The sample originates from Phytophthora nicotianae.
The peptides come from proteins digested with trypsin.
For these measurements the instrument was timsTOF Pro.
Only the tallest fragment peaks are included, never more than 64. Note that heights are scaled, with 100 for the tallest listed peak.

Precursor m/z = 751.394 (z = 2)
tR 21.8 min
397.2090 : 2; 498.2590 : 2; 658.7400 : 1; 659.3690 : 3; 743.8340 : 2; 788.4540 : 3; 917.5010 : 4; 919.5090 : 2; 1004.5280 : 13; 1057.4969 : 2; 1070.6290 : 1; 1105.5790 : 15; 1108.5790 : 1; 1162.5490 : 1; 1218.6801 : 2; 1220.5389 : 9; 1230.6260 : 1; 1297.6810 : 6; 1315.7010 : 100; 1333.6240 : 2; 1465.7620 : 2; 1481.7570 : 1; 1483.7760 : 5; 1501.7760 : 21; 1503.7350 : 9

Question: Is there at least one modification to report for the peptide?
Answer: Negative.

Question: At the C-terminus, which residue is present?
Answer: K, lysine.

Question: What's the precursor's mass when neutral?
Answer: Multiplying (m/z − 1.00728) by 2 gives a neutral mass of 1500.773 Da.

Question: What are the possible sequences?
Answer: GEPLTSEETLQVAK, 0.99

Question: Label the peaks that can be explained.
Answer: 397.21 b4, 498.26 b5, 788.45 y7, 917.50 y8, 1004.53 y9, 1057.50 b10, 1105.58 y10, 1218.68 y11, 1297.68 y12-H2O, 1315.70 y12, 1501.78 p

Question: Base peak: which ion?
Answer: Identity of m/z 1315.7010: y12 - the last 12 residues (PLTSEETLQVAK), charge 1+.

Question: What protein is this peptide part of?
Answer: Mitochondrial proton/calcium exchanger protein (L916_18471, W2I1V8), residues 332 to 345 (not unique: other genes encoding it, 4).